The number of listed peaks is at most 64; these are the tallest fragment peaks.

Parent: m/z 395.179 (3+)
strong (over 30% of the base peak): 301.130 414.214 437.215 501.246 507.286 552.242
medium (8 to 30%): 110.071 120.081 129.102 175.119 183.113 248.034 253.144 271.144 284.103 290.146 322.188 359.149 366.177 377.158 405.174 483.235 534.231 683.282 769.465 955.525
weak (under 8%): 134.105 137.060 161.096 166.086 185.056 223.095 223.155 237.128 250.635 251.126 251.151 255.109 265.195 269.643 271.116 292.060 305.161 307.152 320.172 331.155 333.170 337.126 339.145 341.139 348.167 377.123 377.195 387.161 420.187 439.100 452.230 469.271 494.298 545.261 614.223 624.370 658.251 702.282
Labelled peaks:
* 166.086 = y1 +F
* 322.188 = y2 +R
* 437.215 = y3 +D
* 552.242 = y4 +D
* 683.282 = y5 +M
* 301.130 = b2 +YH
* 414.214 = b3 +I
* 501.246 = b4 +S
* 251.126 = b4^2
* 305.161 = y2-NH3
* 420.187 = y3-NH3
* 534.231 = y4-H2O
* 483.235 = b4-H2O
* 223.155 = HI-CO internal
* 251.151 = HI internal
* 387.161 = DDR internal
* 110.071 = Imm-H
* 120.081 = Imm-F
Rank 1: YHISMDDRF
Certainty: 99%
Mods: none; Formula: C52H74N14O16S; Monoisotopic mass: 1182.5128 Da; Cleavages seen: 7 of 8; From protein: Kinesin-associated protein 3 (KIFAP3, Q92845); Residues the ladder does not order: Y1-H2

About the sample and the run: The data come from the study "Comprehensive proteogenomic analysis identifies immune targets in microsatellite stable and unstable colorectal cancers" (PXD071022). Source species: Homo sapiens. Protease digestion: not performed. The instrument used was Orbitrap Ascend.